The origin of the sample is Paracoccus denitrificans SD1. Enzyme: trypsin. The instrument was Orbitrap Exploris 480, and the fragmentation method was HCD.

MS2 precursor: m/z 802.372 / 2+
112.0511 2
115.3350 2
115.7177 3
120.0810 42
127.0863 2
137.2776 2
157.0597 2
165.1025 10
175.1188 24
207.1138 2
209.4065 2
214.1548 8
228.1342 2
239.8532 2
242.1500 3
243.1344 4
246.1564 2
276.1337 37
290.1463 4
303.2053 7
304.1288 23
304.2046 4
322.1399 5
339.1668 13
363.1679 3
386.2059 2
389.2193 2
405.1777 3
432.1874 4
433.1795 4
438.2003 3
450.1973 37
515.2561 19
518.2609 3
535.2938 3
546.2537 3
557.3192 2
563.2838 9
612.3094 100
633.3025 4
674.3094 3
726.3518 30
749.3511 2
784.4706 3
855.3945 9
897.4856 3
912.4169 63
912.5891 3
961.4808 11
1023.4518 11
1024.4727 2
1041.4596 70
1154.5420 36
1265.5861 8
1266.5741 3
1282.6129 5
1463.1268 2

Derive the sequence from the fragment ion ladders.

Since the precursor at m/z 802.372 has charge 2+, its neutral mass is 1602.729 Da.

The y series goes from the C-terminus, and its starting value is water plus a proton (19.018):
y1 175.1188: +156.1010 = R
y2 290.1463: +115.0275 = D
y4 515.2561: +225.1098 = perhaps P + Q (order unknown)
y5 612.3094: +97.0533 = P
y6 726.3518: +114.0424 = N
y7 855.3945: +129.0427 = E
y8 912.4169: +57.0224 = G
y9 1041.4596: +129.0427 = E
y10 1154.5420: +113.0824 = L/I
y11 1282.6129: +128.0709 = Q
Mass difference, last y ion to MH+: 321.12 = a gap that this step does not resolve

b series (read from the N-terminus; start 1.007, a proton):
b? 322.1399: +321.1326 = a gap that this step does not resolve
b? 450.1973: +128.0574 = Q
b? 563.2838: +113.0865 = L/I
b? 749.3511: +186.0673 = perhaps W, or A + D, or E + G (order unknown)

These singly charged ions give only part of the sequence: <gap 321.1326>QLEGENP<gap 225.1098>DR. Any L could be I.

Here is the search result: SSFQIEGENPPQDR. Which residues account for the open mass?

SSF accounts for the 321.1326 gap (calc. 321.132).
PQ accounts for the 225.1098 gap (calc. 225.111).
Calculated mass 1602.727 Da; observed 1602.729 Da.

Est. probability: 0.99
Peak identities: 175.1188 y1, 290.1463 y2, 515.2561 y4, 612.3094 y5, 726.3518 y6, 855.3945 y7, 912.4169 y8, 1041.4596 y9, 1154.5420 y10, 1282.6129 y11, 322.1399 b3, 450.1973 b4, 563.2838 b5, 749.3511 b7, 1023.4518 y9-H2O, 1265.5861 y11-NH3, 157.0597 b2-H2O, 304.1288 b3-H2O, 432.1874 b4-H2O, 546.2537 b5-NH3, 674.3094 b6-H2O, 214.1548 internal-QI-CO, 242.1500 internal-QI, 243.1344 internal-IE, 276.1337 internal-FQ, 363.1679 internal-SFQ, 389.2193 internal-FQI, 438.2003 internal-ENPP, 518.2609 internal-FQIE, 120.0810 F immonium